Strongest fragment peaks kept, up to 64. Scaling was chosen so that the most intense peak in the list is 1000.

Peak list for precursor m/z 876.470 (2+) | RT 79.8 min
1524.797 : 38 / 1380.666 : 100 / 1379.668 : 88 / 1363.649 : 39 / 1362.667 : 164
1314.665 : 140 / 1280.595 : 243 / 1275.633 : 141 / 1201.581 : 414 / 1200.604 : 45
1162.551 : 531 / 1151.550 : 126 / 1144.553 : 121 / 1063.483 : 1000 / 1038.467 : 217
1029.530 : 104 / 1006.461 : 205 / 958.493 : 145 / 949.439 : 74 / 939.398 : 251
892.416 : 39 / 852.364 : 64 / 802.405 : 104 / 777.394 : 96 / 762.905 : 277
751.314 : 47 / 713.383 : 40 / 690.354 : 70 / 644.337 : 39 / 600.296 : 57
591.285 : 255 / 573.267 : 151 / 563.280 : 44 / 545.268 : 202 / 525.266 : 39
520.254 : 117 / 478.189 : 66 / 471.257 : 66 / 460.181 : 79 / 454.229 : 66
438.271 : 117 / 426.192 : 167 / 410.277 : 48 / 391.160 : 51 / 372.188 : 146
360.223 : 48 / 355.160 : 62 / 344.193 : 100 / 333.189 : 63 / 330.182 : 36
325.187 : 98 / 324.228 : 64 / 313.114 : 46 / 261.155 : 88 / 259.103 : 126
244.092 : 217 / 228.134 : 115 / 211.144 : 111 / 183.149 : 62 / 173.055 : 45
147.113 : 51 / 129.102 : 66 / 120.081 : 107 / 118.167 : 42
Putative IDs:
1. INPLIGN[Deamidated]AGVSAVPDSAR (prob. 99%)
Mods: deamidation on N7
Chemical formula: C75H126N22O26
Explained intensity: 28%
Bond coverage: 11 of 17
Neutral mass: 1750.925 Da
Order not fixed by the main ion series: I1-N2, G9-V10, S11-A12, P14-D15, S16-R18
Matched peaks:
y3: 333.189
y5: 545.268
y6: 644.337
y8: 802.405
y10: 958.493
y11: 1029.530
y12: 1144.553
y13: 1201.581
y14: 1314.665
y16: 1524.797
y16++: 762.905
b2: 228.134
b3: 325.187
b4: 438.271
a4: 410.277
int. GN[Deamidated]A: 244.092
int. PLI: 324.228

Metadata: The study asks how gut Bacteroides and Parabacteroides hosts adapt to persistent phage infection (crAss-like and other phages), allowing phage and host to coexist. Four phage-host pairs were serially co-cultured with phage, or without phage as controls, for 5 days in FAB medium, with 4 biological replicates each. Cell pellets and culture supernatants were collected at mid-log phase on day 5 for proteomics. Enzyme used for proteolysis: trypsin. Spectra were acquired by HCD fragmentation; the instrument was Orbitrap Exploris 480.